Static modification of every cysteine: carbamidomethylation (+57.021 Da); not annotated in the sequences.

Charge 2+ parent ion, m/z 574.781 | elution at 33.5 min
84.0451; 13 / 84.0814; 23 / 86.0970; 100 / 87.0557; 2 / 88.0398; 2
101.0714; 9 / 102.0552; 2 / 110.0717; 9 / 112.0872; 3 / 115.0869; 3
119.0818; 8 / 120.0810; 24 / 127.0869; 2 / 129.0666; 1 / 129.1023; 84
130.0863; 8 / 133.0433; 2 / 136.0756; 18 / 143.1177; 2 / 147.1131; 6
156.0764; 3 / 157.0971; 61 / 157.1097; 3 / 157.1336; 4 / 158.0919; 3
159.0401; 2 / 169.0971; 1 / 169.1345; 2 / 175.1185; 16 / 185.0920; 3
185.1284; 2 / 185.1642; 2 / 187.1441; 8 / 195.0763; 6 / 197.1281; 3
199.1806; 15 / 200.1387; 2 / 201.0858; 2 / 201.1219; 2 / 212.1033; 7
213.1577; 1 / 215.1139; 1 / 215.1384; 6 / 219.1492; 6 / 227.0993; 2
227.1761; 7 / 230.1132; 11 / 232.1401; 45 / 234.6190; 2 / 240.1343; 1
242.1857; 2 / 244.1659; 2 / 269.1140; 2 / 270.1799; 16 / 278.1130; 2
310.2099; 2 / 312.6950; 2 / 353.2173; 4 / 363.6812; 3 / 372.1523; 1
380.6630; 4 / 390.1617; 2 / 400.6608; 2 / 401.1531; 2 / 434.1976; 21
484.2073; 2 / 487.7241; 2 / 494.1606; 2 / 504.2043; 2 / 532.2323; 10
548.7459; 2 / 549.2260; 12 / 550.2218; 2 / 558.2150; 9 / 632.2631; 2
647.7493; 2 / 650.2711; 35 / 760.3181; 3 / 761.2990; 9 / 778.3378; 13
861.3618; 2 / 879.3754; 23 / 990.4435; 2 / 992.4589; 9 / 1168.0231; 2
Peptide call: [Carbamyl]-LLTQTDSDGR (confident, 99%)
Modified residues: carbamylation on the N-terminus | Elemental formula: C45H77N15O20 | Theoretical neutral mass: 1147.5469 Da | Share of listed intensity explained: 70% | Protein match: Cartilage intermediate layer protein 1 (CILP, O75339) | Location: 252-261 | Taxon: Homo sapiens | Order not fixed by the main ion series: S7-D8
What each peak is:
m/z 84.05: imm Q-NH3
m/z 86.10: imm L/I
m/z 88.04: imm D
m/z 101.07: imm Q
m/z 112.09: imm R-NH3
m/z 129.10: a1
m/z 157.10: b1
m/z 157.11: y1-H2O
m/z 158.09: y1-NH3
m/z 175.12: y1
m/z 187.14: LT-CO internal
m/z 197.13: LT-H2O internal
m/z 212.10: TQ-H2O internal
m/z 215.11: y2-NH3
m/z 215.14: LT internal
m/z 230.11: TQ internal
m/z 232.14: y2
m/z 242.19: a2
m/z 270.18: b2
m/z 353.22: b3-H2O
m/z 380.66: y7-H2O(2+)
m/z 434.20: y4
m/z 487.72: y9-H2O(2+)
m/z 549.23: y5
m/z 632.26: y6-H2O
m/z 650.27: y6
m/z 760.32: y7-H2O
m/z 761.30: y7-NH3
m/z 778.34: y7
m/z 861.36: y8-H2O
m/z 879.38: y8
m/z 992.46: y9

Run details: The sample was taken from Homo sapiens. Sample conditions: material: lung tissue; clinical group: lung squamous cell carcinoma tumor; method: label-free LC-MS/MS, Q Exactive, basic reversed-phase fractionation; fraction: bRPLC fraction 12. Digested with trypsin. Fragmented using HCD.